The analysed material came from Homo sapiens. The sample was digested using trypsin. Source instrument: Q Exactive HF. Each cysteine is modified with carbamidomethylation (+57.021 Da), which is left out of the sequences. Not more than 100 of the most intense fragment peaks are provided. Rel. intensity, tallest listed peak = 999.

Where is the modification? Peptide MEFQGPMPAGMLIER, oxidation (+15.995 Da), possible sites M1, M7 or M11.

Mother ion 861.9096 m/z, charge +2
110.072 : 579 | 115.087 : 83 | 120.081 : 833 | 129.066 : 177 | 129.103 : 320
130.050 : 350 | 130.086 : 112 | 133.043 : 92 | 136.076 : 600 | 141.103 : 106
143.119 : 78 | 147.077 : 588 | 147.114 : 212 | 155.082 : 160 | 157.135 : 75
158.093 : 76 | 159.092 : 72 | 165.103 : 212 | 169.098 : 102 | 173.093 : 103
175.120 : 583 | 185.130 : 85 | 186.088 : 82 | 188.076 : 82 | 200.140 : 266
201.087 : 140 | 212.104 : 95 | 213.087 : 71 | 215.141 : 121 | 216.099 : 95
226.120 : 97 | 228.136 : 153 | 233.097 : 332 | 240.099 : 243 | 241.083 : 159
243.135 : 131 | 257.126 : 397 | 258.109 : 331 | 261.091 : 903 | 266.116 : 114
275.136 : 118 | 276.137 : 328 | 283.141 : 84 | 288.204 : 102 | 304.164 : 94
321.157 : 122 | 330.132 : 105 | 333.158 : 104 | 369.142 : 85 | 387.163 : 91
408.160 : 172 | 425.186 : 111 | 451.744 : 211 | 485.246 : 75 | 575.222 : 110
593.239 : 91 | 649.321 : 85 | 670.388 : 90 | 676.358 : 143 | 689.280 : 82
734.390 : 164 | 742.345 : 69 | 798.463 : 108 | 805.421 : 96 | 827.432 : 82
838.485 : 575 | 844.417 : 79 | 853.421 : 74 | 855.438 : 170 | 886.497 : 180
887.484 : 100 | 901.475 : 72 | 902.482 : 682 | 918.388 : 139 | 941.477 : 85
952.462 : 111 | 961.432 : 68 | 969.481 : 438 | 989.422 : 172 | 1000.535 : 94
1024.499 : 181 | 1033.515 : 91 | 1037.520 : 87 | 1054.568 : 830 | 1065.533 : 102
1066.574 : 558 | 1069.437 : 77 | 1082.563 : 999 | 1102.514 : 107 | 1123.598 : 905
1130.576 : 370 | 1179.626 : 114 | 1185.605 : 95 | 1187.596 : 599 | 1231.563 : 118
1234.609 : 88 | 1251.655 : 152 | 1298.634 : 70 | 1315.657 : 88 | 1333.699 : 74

Take y8²⁺ at 451.744, y8 at 902.482 and b9 at 989.422: this evidence fits M11 and not M7. The assignment to M11 agrees with b2 at 261.091, y8 at 902.482 and y11 at 1187.596, while the assignment to M1 does not. The modification lies on M11, hence MEFQGPMPAGM[+15.9949]LIER.

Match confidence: firm, 99%
Peak labels: 175.120 -> y1; 304.164 -> y2; 734.390 -> y6; 805.421 -> y7; 902.482 -> y8; 451.744 -> y8²⁺; 1033.515 -> y9; 1130.576 -> y10; 1187.596 -> y11; 1315.657 -> y12; 261.091 -> b2; 408.160 -> b3; 593.239 -> b5; 918.388 -> b8; 989.422 -> b9; 158.093 -> y1-NH3; 670.388 -> y6-CH4SO; 838.485 -> y8-CH4SO; 1066.574 -> y10-CH4SO; 1123.598 -> y11-CH4SO; 1251.655 -> y12-CH4SO; 1298.634 -> y12-NH3; 649.321 -> y12-H2O²⁺; 233.097 -> a2; 961.432 -> a9; 226.120 -> int. PAG; 283.141 -> int. QGP; 333.158 -> int. FQG; 120.081 -> immonium F